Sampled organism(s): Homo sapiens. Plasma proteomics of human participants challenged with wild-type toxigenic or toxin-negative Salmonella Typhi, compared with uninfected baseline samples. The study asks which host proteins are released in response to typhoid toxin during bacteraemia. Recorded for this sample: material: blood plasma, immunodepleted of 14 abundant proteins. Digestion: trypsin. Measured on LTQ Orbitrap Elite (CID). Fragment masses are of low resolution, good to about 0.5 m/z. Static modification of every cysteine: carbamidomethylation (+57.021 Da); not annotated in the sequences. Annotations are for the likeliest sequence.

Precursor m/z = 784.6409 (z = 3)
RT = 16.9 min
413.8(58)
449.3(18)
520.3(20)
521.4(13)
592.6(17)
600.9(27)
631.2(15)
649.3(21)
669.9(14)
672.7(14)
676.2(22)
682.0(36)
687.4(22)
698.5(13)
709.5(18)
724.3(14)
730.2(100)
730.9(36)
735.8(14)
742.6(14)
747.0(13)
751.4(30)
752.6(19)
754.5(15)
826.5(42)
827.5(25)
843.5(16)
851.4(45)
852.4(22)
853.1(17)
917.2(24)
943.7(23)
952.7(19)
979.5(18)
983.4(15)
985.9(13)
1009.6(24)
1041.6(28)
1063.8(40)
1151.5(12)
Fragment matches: 449.3 [y3], 520.3 [y4], 649.3 [y5], 687.4 [b12 2+], 751.4 [b13 2+], 843.5 [b15-H2O 2+], 851.4 [y7], 917.2 [b16 2+], 952.7 [b17 2+], 979.5 [y8], 1009.6 [b18 2+], 1041.6 [b9], 1151.5 [y10]
Plausible peptides:
  RLLCNGDN[Ammonia-loss]DCGDQSDEANCR - unlikely, 20%
  RLLCN[Ammonia-loss]GDNDCGDQSDEANCR - unlikely, 20%
  something else - possible, 60%
Same sequence; the site is what is uncertain.